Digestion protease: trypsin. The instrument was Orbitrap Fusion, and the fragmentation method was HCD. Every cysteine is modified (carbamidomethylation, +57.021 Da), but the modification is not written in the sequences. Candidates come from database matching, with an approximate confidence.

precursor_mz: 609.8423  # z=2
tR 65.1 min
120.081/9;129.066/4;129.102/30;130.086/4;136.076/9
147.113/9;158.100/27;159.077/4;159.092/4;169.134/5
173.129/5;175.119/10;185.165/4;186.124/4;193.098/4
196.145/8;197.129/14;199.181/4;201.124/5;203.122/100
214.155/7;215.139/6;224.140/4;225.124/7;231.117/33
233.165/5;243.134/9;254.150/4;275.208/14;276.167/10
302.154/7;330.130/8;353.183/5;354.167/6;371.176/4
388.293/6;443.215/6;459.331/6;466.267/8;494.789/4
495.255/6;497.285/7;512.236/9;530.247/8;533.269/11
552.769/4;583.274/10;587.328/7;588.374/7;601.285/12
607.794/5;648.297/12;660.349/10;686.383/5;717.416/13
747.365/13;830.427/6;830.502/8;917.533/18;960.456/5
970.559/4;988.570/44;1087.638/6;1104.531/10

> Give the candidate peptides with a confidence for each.
MVASIEEAIKK
Match probability: 0.99

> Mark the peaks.
129.102  y1-H2O+
130.086  y1-NH3+
147.113  y1+
159.077  int. AS
173.129  int. SI-CO
201.124  int. SI
203.122  a2+
215.139  int. IE-CO
225.124  int. IE-H2O
231.117  b2+
243.134  int. IE
275.208  y2+
302.154  b3+
330.130  int. EEA
371.176  b4-H2O+
388.293  y3+
443.215  int. IEEA
459.331  y4+
494.789  y9++
588.374  y5+
717.416  y6+
830.502  y7+
917.533  y8+
970.559  y9-H2O+
988.570  y9+
1087.638  y10+

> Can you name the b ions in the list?
b2 and b3.